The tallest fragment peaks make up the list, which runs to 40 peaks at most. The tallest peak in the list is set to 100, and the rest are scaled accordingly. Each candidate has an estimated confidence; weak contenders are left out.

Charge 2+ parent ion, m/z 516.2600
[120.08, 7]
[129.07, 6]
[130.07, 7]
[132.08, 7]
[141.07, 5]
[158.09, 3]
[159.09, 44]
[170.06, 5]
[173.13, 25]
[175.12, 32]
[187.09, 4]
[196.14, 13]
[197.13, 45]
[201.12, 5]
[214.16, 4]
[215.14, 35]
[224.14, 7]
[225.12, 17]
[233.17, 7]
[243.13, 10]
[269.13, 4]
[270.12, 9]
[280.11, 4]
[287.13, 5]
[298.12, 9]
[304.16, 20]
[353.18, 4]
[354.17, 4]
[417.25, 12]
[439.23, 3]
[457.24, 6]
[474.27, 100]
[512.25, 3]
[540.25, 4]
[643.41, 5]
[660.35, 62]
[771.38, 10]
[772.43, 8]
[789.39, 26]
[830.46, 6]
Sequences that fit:
- Q[Deamidated]LEWGLER - 95%
Precursor mass error: -2.8 ppm; Explained intensity: 66%; Cleavages seen: 6 of 7; Neutral mass: 1030.505 Da; Order not fixed by the main ion series: Q1-L2
Ion assignments: 175.12 (y1+) | 304.16 (y2+) | 417.25 (y3+) | 474.27 (y4+) | 660.35 (y5+) | 789.39 (y6+) | 243.13 (b2+) | 158.09 (y1-NH3+) | 287.13 (y2-NH3+) | 457.24 (y4-NH3+) | 771.38 (y6-H2O+) | 225.12 (b2-H2O+) | 354.17 (b3-H2O+) | 540.25 (b4-H2O+) | 215.14 (a2+) | 159.09 (Imm-W)

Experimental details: Sample source (organism): Homo sapiens. Digested with trypsin. Fragmented using HCD.